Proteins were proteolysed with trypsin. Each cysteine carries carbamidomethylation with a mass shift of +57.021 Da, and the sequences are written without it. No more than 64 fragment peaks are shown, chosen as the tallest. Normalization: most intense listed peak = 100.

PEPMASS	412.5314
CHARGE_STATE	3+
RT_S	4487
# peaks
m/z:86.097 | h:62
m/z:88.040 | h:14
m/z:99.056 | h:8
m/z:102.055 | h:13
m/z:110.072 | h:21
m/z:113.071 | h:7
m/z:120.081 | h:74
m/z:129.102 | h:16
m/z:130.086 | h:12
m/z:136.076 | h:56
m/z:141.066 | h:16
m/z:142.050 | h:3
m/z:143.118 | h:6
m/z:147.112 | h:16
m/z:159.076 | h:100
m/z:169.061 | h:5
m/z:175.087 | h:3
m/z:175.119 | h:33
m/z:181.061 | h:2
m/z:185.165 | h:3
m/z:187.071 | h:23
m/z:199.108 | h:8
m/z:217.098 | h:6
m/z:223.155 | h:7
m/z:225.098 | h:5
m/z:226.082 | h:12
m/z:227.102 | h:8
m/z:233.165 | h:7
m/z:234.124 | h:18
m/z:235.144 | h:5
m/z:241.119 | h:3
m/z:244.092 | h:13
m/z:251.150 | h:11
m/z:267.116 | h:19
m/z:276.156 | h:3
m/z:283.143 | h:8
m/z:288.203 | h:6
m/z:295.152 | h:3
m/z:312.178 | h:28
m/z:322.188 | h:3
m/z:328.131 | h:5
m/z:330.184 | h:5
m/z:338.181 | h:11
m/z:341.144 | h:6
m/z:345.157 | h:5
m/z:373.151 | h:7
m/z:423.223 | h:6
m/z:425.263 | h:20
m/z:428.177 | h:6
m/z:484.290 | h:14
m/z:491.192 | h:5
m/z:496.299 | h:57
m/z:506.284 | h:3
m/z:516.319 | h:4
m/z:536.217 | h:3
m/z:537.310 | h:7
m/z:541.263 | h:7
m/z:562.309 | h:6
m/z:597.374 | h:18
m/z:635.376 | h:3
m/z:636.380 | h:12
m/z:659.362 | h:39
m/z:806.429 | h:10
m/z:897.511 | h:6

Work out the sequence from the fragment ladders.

The 3+ precursor at m/z 412.5314 corresponds to a neutral mass of 1234.572 Da.

y ladder from the C-terminus, baseline water + proton = 19.018:
y1 175.119: +156.101 = R
y2 312.178: +137.059 = H
y3 425.263: +113.085 = L/I
y4 496.299: +71.036 = A
y5 659.362: +163.063 = Y
y6 806.429: +147.067 = F
End of the y ladder to MH+: 429.15 = an open gap

So far the sequence reads <429.15>FYALHR, with masses in place of the unread parts. L is written for L/I.

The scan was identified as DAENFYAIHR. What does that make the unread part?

429.15 = DAEN (calculated 429.150)
Peptide mass: 1234.573 Da (calculated).

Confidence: confident
Ions assigned:
86.097	imm. L/I
88.040	a1
102.055	imm. E
110.072	imm. H
120.081	imm. F
136.076	imm. Y
159.076	a2
169.061	b2-H2O
175.119	y1
187.071	b2
223.155	int(IH-CO)
226.082	int(EN-H2O)
244.092	int(EN)
251.150	int(IH)
295.152	y2-NH3
312.178	y2
322.188	int(AIH)
330.184	y5^2
425.263	y3
496.299	y4
659.362	y5
806.429	y6